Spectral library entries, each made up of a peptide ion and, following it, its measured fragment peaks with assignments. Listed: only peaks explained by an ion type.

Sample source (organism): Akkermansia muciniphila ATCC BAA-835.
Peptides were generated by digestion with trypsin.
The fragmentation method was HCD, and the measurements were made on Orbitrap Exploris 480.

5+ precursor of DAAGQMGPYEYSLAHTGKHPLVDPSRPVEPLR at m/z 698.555
1016.197 [12][y27(3+)] 972.514 [31][y26(3+)] 953.506 [22][y25(3+)] 949.538 [8][y17(2+)] 921.151 [15][y24(3+)] 866.800 [26][y23(3+)] 823.791 [31][y22(3+)] 806.457 [10][y14(2+)]
769.431 [21][y21(3+)] 737.923 [35][y13(2+)] 702.724 [11][y19(3+)] 679.046 [9][y18(3+)] 633.353 [8][y17(3+)] 525.806 [100][y9(2+)] 492.285 [11][y13(3+)] 443.187 [10][b5]
315.129 [11][b4] 258.107 [23][b3] 257.124 [19][internal AGQ] 213.160 [8][internal LV] 187.071 [58][b2] 186.087 [22][internal GQ] 185.165 [27][internal LV-CO] 175.119 [8][y1]
159.076 [35][a2] 155.081 [8][internal GP] 136.076 [10][imm. Y] 129.066 [9][internal AG] 127.086 [7][internal GP-CO] 110.071 [17][imm. H] 101.071 [12][imm. Q]
Chance of being right: 0.99

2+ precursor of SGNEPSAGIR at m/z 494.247
883.434 [2][y9-NH3] 843.434 [3][y8] 826.414 [2][y8-NH3] 729.390 [11][y7] 711.378 [3][y7-H2O] 600.346 [100][y6] 583.323 [3][y6-NH3] 582.338 [3][y6-H2O]
503.294 [14][y5] 416.260 [4][y4] 388.148 [7][b4] 371.119 [7][b4-NH3] 360.152 [3][a4] 345.224 [7][y3] 301.115 [1][internal GNE] 300.677 [7][y6(2+)]
259.104 [11][b3] 242.078 [1][b3-NH3] 231.110 [1][a3] 216.098 [3][internal SAG] 175.118 [5][y1] 145.060 [7][b2] 129.114 [1][imm. R] 117.066 [3][a2]
Chance of being right: 0.99